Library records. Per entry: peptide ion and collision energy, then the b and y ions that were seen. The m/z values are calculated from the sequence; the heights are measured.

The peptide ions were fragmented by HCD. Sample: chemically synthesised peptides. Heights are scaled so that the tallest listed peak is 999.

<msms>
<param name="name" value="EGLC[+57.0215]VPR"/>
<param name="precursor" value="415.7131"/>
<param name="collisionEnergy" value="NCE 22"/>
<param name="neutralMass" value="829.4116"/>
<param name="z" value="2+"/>
<mz_values>272.172 531.271 371.240 266.139 322.681 187.071 644.355 701.376 175.119 300.155</mz_values>
<intensity_values>999 549 480 160 160 60 60 50 40 20</intensity_values>
<annotation>"y2" "y4" "y3" "y4^2+" "y5^2+" "b2" "y5" "y6" "y1" "b3"</annotation>
</msms>

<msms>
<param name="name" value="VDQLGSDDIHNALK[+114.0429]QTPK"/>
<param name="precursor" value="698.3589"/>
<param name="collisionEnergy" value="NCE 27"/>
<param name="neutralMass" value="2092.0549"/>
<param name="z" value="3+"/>
<mz_values>819.416 875.958 343.161 997.500 790.905 215.103 939.987 632.362 747.389 810.902 244.166 1013.574 456.245 575.820 345.213 689.875 1150.633 597.773 899.531 473.272 715.410 828.494 1194.539</mz_values>
<intensity_values>999 470 250 190 120 90 90 80 80 80 60 60 50 50 40 40 40 30 30 20 20 20 20</intensity_values>
<annotation>"y14^2+" "y15^2+" "b3" "y17^2+" "y13^2+" "b2" "y16^2+" "y10^2+" "y12^2+" "b14^2+" "y2" "y8" "b4" "y9^2+" "y3" "y11^2+" "y9" "b11^2+" "y7" "y4" "y5" "y6" "b11"</annotation>
</msms>

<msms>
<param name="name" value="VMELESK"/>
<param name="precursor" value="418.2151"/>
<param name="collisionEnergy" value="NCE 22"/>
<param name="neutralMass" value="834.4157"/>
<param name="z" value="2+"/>
<mz_values>605.314 736.355 231.116 234.145 476.271 368.681 360.159 363.187 147.113</mz_values>
<intensity_values>999 579 230 110 110 60 50 40 20</intensity_values>
<annotation>"y5" "y6" "b2" "y2" "y4" "y6^2+" "b3" "y3" "y1"</annotation>
</msms>

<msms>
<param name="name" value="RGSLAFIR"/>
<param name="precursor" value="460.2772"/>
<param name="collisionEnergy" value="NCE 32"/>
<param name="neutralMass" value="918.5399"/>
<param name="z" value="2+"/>
<mz_values>175.119 632.352 485.283 763.446 745.436 706.425 506.309 414.246 619.393 288.203 435.271 301.162 214.130 243.145 316.679 373.221</mz_values>
<intensity_values>999 749 440 410 240 120 110 60 60 50 50 20 10 10 10 10</intensity_values>
<annotation>"y1" "b6" "b5" "y7" "b7" "y6" "y4" "b4" "y5" "y2" "y3" "b3" "b2" "b5^2+" "b6^2+" "b7^2+"</annotation>
</msms>